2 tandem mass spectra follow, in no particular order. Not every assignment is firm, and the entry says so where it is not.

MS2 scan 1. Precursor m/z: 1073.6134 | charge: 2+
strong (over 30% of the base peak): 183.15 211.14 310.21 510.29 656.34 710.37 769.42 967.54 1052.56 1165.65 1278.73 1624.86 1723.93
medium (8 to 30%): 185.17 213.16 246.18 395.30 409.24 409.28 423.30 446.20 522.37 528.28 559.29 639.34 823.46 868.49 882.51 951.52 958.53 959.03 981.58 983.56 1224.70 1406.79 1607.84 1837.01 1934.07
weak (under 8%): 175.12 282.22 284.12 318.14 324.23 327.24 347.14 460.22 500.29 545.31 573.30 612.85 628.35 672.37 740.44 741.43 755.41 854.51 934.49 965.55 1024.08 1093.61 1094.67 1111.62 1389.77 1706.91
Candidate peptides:
1. VLPIVW(diox)QLLTQIAETYVK, 90%
Chemical formula: C102H164N22O28 | Theoretical neutral mass: 2145.2085 Da | Intensity explained: 90% | Observed mass: 2145.212 Da | Residues whose order the peaks leave open: V17-K18
Annotated peaks: 183.15 -> internal LP-CO, 185.17 -> a2, 211.14 -> internal LP, 213.16 -> b2, 246.18 -> y2, 282.22 -> a3, 310.21 -> b3, 318.14 -> internal VW(diox), 324.23 -> internal LPI, 347.14 -> internal W(diox)Q, 395.30 -> a4, 409.24 -> y3, 423.30 -> b4, 446.20 -> internal VW(diox)Q, 460.22 -> internal W(diox)QL, 510.29 -> y4, 522.37 -> b5, 528.28 -> internal PIVW(diox), 559.29 -> internal IVW(diox)Q, 573.30 -> internal W(diox)QLL, 639.34 -> y5, 656.34 -> internal PIVW(diox)Q, 710.37 -> y6, 740.44 -> b6, 769.42 -> internal PIVW(diox)QL, 823.46 -> y7, 868.49 -> b7, 934.49 -> y8-NH3, 951.52 -> y8, 958.53 -> y16-H2O++, 959.03 -> y16-NH3++, 967.54 -> y16++, 981.58 -> b8, 1024.08 -> y17++, 1052.56 -> y9, 1094.67 -> b9, 1165.65 -> y10, 1278.73 -> y11, 1389.77 -> y12-NH3, 1406.79 -> y12, 1607.84 -> y13-NH3, 1624.86 -> y13, 1706.91 -> y14-NH3, 1723.93 -> y14, 1837.01 -> y15, 1934.07 -> y16

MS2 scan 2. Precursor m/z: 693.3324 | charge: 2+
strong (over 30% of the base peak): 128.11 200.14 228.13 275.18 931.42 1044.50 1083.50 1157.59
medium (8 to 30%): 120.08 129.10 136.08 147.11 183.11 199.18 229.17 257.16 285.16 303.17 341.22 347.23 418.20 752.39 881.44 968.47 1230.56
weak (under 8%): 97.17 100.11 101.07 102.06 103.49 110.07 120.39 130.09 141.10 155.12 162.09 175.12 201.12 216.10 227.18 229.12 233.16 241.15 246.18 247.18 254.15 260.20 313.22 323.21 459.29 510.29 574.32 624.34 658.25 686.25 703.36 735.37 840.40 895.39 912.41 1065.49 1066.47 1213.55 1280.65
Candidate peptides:
1. (ac)-IFDSEQNYSIK, 70%
Observed mass: 1384.650 Da
Annotated peaks: 101.07 -> imm Q, 102.06 -> imm E, 120.08 -> imm F, 128.11 -> a1, 129.10 -> y1-H2O, 130.09 -> y1-NH3, 136.08 -> imm Y, 147.11 -> y1, 183.11 -> internal SI-H2O, 201.12 -> internal SI, 260.20 -> y2, 275.18 -> a2, 285.16 -> b2-H2O, 303.17 -> b2, 347.23 -> y3, 418.20 -> b3, 510.29 -> y4, 624.34 -> y5, 735.37 -> y6-NH3, 752.39 -> y6, 881.44 -> y7, 968.47 -> y8, 1065.49 -> y9-H2O, 1066.47 -> y9-NH3, 1083.50 -> y9, 1213.55 -> y10-NH3, 1230.56 -> y10

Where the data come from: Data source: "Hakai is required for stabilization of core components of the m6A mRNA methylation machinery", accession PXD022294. Derived from Drosophila melanogaster. The sample: strain: S2R+; material: cells; genotype: control knockdown (lacZ dsRNA). The sample was digested using trypsin. Mass spectrometer Q Exactive Plus, fragmentation HCD.